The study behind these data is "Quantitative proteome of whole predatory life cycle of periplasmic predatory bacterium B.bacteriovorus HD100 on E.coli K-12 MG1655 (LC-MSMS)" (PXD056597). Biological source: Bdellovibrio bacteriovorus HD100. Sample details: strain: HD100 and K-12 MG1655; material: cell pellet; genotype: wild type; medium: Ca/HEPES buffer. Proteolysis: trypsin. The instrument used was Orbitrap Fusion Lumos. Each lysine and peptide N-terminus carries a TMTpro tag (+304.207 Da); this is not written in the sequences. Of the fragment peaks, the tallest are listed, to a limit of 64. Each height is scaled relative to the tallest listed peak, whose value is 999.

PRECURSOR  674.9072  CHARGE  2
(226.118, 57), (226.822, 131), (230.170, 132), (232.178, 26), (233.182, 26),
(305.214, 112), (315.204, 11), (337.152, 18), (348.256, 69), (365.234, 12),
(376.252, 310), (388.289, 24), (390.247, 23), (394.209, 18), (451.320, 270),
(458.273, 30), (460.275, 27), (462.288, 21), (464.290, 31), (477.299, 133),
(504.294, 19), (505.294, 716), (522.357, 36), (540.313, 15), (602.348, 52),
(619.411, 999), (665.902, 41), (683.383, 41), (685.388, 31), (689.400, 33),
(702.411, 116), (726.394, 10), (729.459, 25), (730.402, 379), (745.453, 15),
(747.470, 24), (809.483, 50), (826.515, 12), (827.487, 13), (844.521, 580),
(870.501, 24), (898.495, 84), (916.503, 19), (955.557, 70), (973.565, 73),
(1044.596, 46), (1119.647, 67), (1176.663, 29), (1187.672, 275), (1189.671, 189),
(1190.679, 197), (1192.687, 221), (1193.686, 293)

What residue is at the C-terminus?
That is lysine (K).

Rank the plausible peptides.
AEPQPAK - firm

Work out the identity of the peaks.
PQ internal at 226.118; tag ion at 305.214; a1 at 348.256; b1 at 376.252; PQPA internal at 394.209; y1 at 451.320; a2 at 477.299; b2 at 505.294; y2 at 522.357; b3 at 602.348; y3 at 619.411; p-H2O++ at 665.902; a4 at 702.411; y4-H2O at 729.459; b4 at 730.402; y4 at 747.470; y5 at 844.521; a6 at 870.501; b6 at 898.495; y6-H2O at 955.557; y6 at 973.565

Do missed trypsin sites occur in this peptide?
Zero missed sites.